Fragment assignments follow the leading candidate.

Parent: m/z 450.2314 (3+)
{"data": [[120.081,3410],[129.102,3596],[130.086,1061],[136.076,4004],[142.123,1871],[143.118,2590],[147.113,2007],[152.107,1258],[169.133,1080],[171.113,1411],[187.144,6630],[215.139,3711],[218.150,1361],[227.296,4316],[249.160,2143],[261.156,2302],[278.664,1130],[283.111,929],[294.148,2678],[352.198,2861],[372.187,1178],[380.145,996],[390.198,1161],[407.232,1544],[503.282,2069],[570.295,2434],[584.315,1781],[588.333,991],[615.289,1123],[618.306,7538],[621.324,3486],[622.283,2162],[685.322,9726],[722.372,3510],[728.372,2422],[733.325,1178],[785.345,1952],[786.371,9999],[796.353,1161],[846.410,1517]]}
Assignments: 147.11 = y1 +K, 261.16 = y2 +N, 390.20 = y3 +E, 503.28 = y4 +L, 618.31 = y5 +D, 171.11 = b2 +LG, 584.32 = b5 +RQE, 846.41 = b7 +FD, 129.10 = y1-H2O, 130.09 = y1-NH3, 372.19 = y3-H2O, 143.12 = a2, 120.08 = immonium F
Rank 1: LGRQEFDLENK
Probability: 99%
Chemical formula: C58H93N17O20
Mass error: -4.4 ppm
Bonds covered: 7 of 10
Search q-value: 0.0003
Species: Homo sapiens
Observed mass: 1347.672 Da

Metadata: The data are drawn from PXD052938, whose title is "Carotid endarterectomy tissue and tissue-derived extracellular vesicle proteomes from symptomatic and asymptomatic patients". Origin (species): Homo sapiens. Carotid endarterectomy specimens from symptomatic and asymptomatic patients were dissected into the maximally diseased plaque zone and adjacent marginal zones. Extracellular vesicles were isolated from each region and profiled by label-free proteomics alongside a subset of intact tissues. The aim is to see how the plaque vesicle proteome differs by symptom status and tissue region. Cleavage enzyme: trypsin. The spectra come from Orbitrap Exploris 480, and fragmentation was by HCD.